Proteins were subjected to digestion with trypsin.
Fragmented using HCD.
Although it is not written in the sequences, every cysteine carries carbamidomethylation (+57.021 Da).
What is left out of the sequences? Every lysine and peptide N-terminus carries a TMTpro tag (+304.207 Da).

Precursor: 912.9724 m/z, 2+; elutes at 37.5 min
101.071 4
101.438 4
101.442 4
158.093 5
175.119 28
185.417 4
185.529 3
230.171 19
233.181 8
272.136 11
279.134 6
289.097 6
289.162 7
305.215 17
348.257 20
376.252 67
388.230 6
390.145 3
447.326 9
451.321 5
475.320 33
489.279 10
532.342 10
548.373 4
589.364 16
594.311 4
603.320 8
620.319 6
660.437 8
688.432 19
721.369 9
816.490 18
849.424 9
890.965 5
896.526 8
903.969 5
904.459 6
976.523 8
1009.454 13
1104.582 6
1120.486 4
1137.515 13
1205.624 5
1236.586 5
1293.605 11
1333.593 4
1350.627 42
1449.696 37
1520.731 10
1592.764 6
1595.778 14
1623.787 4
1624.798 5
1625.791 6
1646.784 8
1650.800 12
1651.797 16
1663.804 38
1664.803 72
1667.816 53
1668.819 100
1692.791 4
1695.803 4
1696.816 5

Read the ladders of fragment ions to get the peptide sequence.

Converting the precursor at m/z 912.9724 (2+) to neutral mass gives 1823.930 Da.

y series, read from the C-terminus, starting from water plus a proton (19.018):
y1 175.119: +156.101 = R
y2 289.162: +114.043 = N
y3 388.230: +99.068 = V
y4 489.279: +101.049 = T
y5 620.319: +131.040 = M
y6 721.369: +101.050 = T
y7 849.424: +128.055 = Q
y8 1009.454: +160.030 = C(+57.02)
y9 1137.515: +128.061 = Q
y10 1236.586: +99.071 = V
y11 1293.605: +57.019 = G
y12 1350.627: +57.022 = G
y13 1449.696: +99.069 = V
Gap from the last y ion to MH+: 375.24 = A with the terminal +304.21

From the N-terminus, the b series, with one proton (1.007) as its origin:
b1 376.252: +375.245 = A with the terminal +304.21
b2 475.320: +99.068 = V
b3 532.342: +57.022 = G
b4 589.364: +57.022 = G
b5 688.432: +99.068 = V
b6 816.490: +128.058 = Q
b7 976.523: +160.033 = C(+57.02)
b8 1104.582: +128.059 = Q
b9 1205.624: +101.042 = T

The matched peptide reads AVGGVQCQTMTVNR and has a calculated mass of 1823.931 Da.

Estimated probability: 99%
Fragment matches: 376.252 = b1+, 1350.627 = y12+, 1449.696 = y13+, 475.320 = b2+, 175.119 = y1+, 348.257 = a1+, 688.432 = b5+, 816.490 = b6+, 305.215 = whole tag, 589.364 = b4+, 1009.454 = y8+, 1137.515 = y9+, 1293.605 = y11+, 272.136 = y2-NH3+, 532.342 = b3+, 489.279 = y4+, 721.369 = y6+, 447.326 = a2+, 849.424 = y7+, 660.437 = a5+, 976.523 = b7+, 289.162 = y2+, 620.319 = y5+, 904.459 = prec-NH3++, 1104.582 = b8+, 289.097 = internal QC, 388.230 = y3+, 1236.586 = y10+, 1205.624 = b9+, 903.969 = prec-H2O++, 158.093 = y1-NH3+, 1333.593 = y12-NH3+, 1120.486 = y9-NH3+, 101.071 = imm(Q), 390.145 = internal CQT